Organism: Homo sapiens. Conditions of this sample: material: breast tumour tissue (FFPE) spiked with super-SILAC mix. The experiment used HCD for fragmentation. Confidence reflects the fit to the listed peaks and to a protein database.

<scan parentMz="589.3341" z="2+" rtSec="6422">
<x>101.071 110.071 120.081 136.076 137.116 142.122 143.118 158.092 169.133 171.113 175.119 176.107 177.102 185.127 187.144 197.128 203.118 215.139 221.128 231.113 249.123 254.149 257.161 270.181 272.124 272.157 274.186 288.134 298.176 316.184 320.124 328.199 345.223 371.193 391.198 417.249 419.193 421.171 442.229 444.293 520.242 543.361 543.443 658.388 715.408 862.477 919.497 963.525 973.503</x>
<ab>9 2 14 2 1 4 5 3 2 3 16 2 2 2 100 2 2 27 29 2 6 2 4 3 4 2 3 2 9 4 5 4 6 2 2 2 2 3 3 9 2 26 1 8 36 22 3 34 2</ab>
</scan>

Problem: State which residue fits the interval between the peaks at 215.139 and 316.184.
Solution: Subtraction gives 101.045, which matches the residue mass of threonine (T) (101.048).

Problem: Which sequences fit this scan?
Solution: TLTFGDVVAVR (prob. 0.99)

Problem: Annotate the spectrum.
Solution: 187.144 a2, 715.408 y7, 963.525 y9, 221.128 TF-CO internal, 215.139 b2, 543.361 y5, 862.477 y8, 175.119 y1, 120.081 immonium F, 298.176 b3-H2O, 444.293 y4, 658.388 y6, 345.223 y3, 249.123 TF internal, 320.124 FGD internal, 143.118 VA-CO internal, 257.161 y2-NH3, 272.124 GDV internal, 316.184 b3, 328.199 y3-NH3, 158.092 y1-NH3, 270.181 VVA internal, 421.171 TFGD internal, 171.113 VA internal, 274.186 y2, 371.193 GDVV internal, 197.128 b2-H2O, 419.193 FGDV internal, 231.113 TF-H2O internal